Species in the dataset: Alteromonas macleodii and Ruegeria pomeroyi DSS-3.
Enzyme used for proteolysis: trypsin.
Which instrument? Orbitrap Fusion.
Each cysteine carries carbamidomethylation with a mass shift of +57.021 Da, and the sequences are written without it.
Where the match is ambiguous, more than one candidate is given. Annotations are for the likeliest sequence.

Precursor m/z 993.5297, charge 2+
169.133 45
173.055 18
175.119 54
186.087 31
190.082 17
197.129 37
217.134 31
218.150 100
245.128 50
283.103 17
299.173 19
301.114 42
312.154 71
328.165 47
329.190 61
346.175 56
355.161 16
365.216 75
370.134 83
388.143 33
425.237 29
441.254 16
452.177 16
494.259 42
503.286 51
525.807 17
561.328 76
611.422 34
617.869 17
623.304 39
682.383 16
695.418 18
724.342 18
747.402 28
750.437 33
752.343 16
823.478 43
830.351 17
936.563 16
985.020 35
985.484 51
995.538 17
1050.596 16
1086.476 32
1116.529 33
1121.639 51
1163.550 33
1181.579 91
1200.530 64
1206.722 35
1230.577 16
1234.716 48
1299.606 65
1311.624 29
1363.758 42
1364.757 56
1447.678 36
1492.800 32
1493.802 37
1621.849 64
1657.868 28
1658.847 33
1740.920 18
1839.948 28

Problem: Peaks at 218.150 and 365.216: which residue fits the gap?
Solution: A residue mass of 147.068, that of phenylalanine (F), matches the observed gap of 147.066.

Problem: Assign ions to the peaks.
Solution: 218.150 -> y2 +AK, 365.216 -> y3 +F, 494.259 -> y4 +E, 623.304 -> y5 +E, 752.343 -> y6 +E, 1657.868 -> y15, 329.190 -> b3 +ATR, 695.418 -> b7, 823.478 -> b8 +Q, 936.563 -> b9 +I, 1050.596 -> b10 +N, 525.807 -> b10 2+, 1121.639 -> b11 +A, 561.328 -> b11 2+, 1234.716 -> b12 +L, 617.869 -> b12 2+, 1363.758 -> b13 +E, 682.383 -> b13 2+, 1492.800 -> b14 +E, 1621.849 -> b15 +E, 1839.948 -> b17 +FA, 1206.722 -> a12, 985.020 -> precursor-NH3 2+, 299.173 -> internal VAQ, 1364.757 -> b13 isotope, 1493.802 -> b14 isotope

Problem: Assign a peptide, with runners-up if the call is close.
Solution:
#1 ATRPVVAQINALEEEFAK | good
Apparently also in the isolation window: DGQSVGAPVDLADGFVHFSTAEQAGETAAK (3+), giving 173.055 -> b2, 301.114 -> b3, 388.143 -> b4, 1163.550 -> y12, 1447.678 -> y14